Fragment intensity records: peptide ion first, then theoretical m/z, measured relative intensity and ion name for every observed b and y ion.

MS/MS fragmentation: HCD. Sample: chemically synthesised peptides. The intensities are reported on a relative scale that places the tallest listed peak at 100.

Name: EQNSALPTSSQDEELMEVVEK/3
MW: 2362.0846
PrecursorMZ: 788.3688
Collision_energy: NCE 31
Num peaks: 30
147.11 54 y1
258.11 26 b2
276.16 69 y2
367.69 1 y6 2+
372.15 2 b3
375.22 82 y3
474.29 51 y4
488.75 1 y8 2+
530.22 52 b5
603.33 59 y5
643.30 63 b6
674.82 9 y11 2+
718.33 12 y12 2+
734.38 100 y6
740.36 2 b7
761.85 1 y13 2+
841.41 8 b8
847.46 55 y7
860.90 50 y15 2+
928.44 3 b9
976.50 46 y8
1105.54 26 y9
1117.53 2 y20 2+
1220.57 55 y10
1348.63 11 y11
1387.60 2 b13
1435.66 6 y12
1522.69 12 y13
1623.74 8 y14
1720.79 5 y15

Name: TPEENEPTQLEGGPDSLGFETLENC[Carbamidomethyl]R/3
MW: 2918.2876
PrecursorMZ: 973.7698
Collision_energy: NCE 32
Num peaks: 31
168.08 5 y2 2+
175.12 100 y1
225.10 7 y3 2+
335.15 7 y2
449.19 13 y3
461.21 1 y7 2+
578.24 25 y4
663.31 8 y11 2+
691.32 27 y5
700.28 30 b6
720.82 3 y12 2+
769.35 21 y13 2+
792.37 34 y6
797.33 2 b7
797.86 3 y14 2+
898.38 8 b8
921.41 36 y7
1011.47 1 y18 2+
1026.44 20 b9
1068.48 14 y8
1110.52 5 y20 2+
1125.50 70 y9
1139.52 9 b10
1238.58 10 y10
1268.56 7 b11
1296.58 3 y23 2+
1382.61 3 b13
1537.70 6 y13
1594.69 1 b15
1594.72 1 y14
1651.74 3 y15

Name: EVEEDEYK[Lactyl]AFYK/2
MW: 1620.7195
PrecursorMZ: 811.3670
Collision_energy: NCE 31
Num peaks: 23
147.11 55 y1
229.12 69 b2
310.18 80 y2
358.16 18 b3
446.23 3 y6 2+
457.24 65 y3
487.20 4 b4
528.28 100 y4
568.27 1 y8 2+
697.31 2 y10 2+
728.40 64 y5
731.27 3 b6
738.31 1 b11 2+
891.46 62 y6
894.34 1 b7
1020.50 36 y7
1094.45 2 b8
1135.53 61 y8
1165.49 1 b9
1264.57 42 y9
1393.62 44 y10
1475.62 1 b11
1492.68 1 y11